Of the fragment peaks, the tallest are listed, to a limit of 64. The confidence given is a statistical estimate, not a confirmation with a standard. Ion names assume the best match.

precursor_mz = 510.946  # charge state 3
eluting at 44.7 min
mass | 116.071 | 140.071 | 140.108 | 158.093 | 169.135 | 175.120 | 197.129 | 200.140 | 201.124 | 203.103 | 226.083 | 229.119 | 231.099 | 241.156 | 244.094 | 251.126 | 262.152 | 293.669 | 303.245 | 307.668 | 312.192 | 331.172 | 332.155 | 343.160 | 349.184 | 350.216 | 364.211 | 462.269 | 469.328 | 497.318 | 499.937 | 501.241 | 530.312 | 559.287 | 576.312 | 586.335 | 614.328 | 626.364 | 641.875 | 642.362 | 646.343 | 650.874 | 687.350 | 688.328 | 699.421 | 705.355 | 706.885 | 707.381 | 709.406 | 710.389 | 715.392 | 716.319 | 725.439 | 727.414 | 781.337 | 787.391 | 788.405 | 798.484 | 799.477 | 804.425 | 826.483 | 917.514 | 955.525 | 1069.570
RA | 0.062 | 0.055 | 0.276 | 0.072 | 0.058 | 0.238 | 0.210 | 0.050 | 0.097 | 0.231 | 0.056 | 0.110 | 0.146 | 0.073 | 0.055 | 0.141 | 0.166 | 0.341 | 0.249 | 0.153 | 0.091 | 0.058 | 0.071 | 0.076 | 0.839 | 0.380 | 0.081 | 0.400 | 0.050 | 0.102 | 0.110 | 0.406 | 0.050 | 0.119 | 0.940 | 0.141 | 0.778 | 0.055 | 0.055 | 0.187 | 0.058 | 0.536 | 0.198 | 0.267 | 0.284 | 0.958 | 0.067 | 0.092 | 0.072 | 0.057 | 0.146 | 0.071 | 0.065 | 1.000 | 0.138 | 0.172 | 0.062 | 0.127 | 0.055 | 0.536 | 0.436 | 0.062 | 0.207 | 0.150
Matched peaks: y1 = 175.120, y2 = 262.152, y3 = 349.184, y4 = 462.269, y5 = 576.312, y6 = 705.355, y7 = 804.425, y8 = 917.514, y11^2+ = 650.874, y12^2+ = 715.392, b2 = 231.099, b4 = 501.241, b4^2+ = 251.126, b5 = 614.328, b5^2+ = 307.668, b6 = 727.414, b6^2+ = 364.211, b7 = 826.483, b8 = 955.525, b9 = 1069.570, y1-NH3 = 158.093, y3-H2O = 331.172, y3-NH3 = 332.155, y5-NH3 = 559.287, y6-H2O = 687.350, y6-NH3 = 688.328, y7-NH3 = 787.391, y11-NH3^2+ = 642.362, y12-NH3^2+ = 706.885, b6-H2O = 709.406, b6-NH3 = 710.389, a2 = 203.103, a5 = 586.335, a6 = 699.421, a7 = 798.484, int(LS) = 201.124, int(EN-H2O) = 226.083, int(VE) = 229.119, int(EN) = 244.094, int(VEN) = 343.160, y12-NH3^2+ M+1 = 707.381
Rank 1: TENRLIVENLSSR
Conf.: 0.99
Competing matches: none
Protein match: Serine/arginine-rich splicing factor 5 (SRSF5, Q13243)
Residues: 106-118
Measured neutral mass: 1529.816 Da

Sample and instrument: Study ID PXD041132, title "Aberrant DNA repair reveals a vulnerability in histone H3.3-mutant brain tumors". The sample derives from Homo sapiens. Recorded for this sample: strain: U2OS; material: cells (histone gel bands from total extract). The protease used was trypsin. The fragmentation method was HCD, and the measurements were made on Q Exactive HF.